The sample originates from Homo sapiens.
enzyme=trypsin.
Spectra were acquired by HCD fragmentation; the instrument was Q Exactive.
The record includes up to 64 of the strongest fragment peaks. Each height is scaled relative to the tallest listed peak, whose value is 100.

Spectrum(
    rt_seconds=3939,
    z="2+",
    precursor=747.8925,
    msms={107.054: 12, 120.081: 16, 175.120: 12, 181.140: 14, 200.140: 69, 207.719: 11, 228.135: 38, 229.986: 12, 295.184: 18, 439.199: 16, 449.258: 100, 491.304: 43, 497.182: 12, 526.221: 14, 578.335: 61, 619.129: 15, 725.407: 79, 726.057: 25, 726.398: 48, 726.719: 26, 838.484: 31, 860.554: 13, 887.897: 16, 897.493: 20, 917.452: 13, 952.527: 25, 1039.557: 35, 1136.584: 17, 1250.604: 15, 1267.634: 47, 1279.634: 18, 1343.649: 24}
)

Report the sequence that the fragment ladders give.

Converting the precursor at m/z 747.8925 (2+) to neutral mass gives 1493.770 Da.

y series, reading in from the C-terminus, initial value water plus a proton (19.018):
y1 181.140: +162.122 = R(+6.02)
y2 295.184: +114.044 = N
y4 491.304: +196.120 = possibly P + V (order not shown)
y5 578.335: +87.031 = S
y6 725.407: +147.072 = F
y7 838.484: +113.077 = L/I
y8 952.527: +114.043 = N
y9 1039.557: +87.030 = S
y11 1267.634: +228.077 = possibly M + P, or N + N (order not shown)
Beyond the last y ion, up to the whole peptide (MH+): 227.14 = possibly A + R, or K + V, or L/I + N, or Q + V (order not shown)

The b ladder begins at 1.007 (a proton) and is read from the N-terminus:
b2 228.135: +227.128 = possibly A + R, or L/I + N, or Q + V (order not shown)
b(n) 917.452: +689.317 = an open gap

Reading, N- to C-terminus: [gap 227.128][gap 228.077]SNLFS[gap 196.120]NR[+6.0201] (unresolved stretches are given as masses). L is written for L/I.

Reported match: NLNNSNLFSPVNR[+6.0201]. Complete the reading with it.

227.128 Da is NL, whose residues add up to 227.127.
228.077 Da is NN, whose residues add up to 228.086.
196.120 Da is PV, whose residues add up to 196.121.
Total: 1493.768 Da calculated, 1493.770 Da from the precursor.

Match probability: 99%
Ions assigned: y6 725.407 | a2 200.140 | y5 578.335 | y11 1267.634 | y4 491.304 | b2 228.135 | y9 1039.557 | y7 838.484 | y8 952.527 | y2 295.184 | y10-NH3 1136.584 | b4-NH3 439.199 | Imm-F 120.081 | y11-NH3 1250.604 | b5-NH3 526.221 | y1 181.140 | b8 917.452